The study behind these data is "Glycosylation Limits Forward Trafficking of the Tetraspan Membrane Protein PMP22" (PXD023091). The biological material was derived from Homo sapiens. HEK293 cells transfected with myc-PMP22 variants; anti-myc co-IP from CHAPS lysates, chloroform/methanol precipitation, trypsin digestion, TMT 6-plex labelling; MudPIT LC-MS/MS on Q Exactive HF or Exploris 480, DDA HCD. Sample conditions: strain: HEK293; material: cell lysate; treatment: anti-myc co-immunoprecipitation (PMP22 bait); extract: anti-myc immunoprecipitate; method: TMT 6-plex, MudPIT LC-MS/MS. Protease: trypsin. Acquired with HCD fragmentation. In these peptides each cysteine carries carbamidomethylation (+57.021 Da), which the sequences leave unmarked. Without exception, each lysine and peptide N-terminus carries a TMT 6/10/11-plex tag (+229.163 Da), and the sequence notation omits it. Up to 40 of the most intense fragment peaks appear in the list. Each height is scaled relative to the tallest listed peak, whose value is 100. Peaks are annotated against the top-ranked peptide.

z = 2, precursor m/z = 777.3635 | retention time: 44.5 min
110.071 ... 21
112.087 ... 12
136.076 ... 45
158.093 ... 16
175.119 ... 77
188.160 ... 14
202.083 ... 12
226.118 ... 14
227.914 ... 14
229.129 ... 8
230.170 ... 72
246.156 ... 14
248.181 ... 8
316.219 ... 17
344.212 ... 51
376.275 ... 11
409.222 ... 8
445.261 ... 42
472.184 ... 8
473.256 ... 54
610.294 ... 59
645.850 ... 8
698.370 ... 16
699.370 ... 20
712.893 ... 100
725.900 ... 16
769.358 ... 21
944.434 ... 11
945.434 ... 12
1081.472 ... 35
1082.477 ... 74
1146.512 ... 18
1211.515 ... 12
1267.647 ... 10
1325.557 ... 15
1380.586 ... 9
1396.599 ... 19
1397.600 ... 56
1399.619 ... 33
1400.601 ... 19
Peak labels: 175.119 is y1; 230.170 is whole tag; 610.294 is y5; 473.256 is b2; 344.212 is b1; 136.076 is imm Y; 445.261 is a2; 1081.472 is y9; 316.219 is a1; 698.370 is b4; 158.093 is y1-NH3; 246.156 is y2; 226.118 is internal PQ; 945.434 is b6 13C; 202.083 is internal SN; 112.087 is imm R-NH3; 944.434 is b6; 409.222 is y3; 229.129 is y2-NH3; 472.184 is internal PQMD
Top candidate: NEPQMDSNYAR 0.99
Mods: only the fixed ones
Molecular formula: C61[13C]4H101N18[15N]O23S
Calculated mass: 1552.7143 Da
Mass error: -1.2 ppm
Intensity explained: 54%
Source protein: Myocardin-related transcription factor B (MRTFB, Q9ULH7)
Position in protein: 307-317
Neutral mass: 1552.712 Da
Order not fixed by the main ion series: P3-Q4, M5-D6, S7-N8